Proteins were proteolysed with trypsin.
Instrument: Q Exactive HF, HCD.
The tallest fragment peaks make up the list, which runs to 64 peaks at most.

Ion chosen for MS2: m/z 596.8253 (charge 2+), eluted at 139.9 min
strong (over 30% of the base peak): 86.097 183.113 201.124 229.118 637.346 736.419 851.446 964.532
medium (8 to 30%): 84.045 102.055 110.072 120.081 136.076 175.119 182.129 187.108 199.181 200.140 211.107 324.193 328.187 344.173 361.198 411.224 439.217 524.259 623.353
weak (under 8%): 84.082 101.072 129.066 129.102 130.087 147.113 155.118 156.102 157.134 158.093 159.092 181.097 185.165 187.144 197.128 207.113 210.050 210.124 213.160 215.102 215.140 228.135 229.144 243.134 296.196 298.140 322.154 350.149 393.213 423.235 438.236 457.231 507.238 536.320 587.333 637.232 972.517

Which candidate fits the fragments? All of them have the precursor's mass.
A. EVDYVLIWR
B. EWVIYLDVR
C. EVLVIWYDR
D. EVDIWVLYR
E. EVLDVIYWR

Answer E: EVLDVIYWR.

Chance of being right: 99%
Peaks accounted for:
immonium E-H2O	84.05
immonium L/I	86.10
a1	102.06
immonium Y	136.08
y1-NH3	158.09
immonium W	159.09
y1	175.12
int VL-CO	185.17
int DV-CO	187.11
a2	201.12
b2-H2O	211.11
int VL	213.16
int DV	215.10
b2	229.12
int YW-CO	322.15
b3-H2O	324.19
int VLD	328.19
y2-NH3	344.17
int YW	350.15
y2	361.20
b4-H2O	439.22
b4	457.23
y3-NH3	507.24
y3	524.26
y4	637.35
y5	736.42
y6	851.45
y7	964.53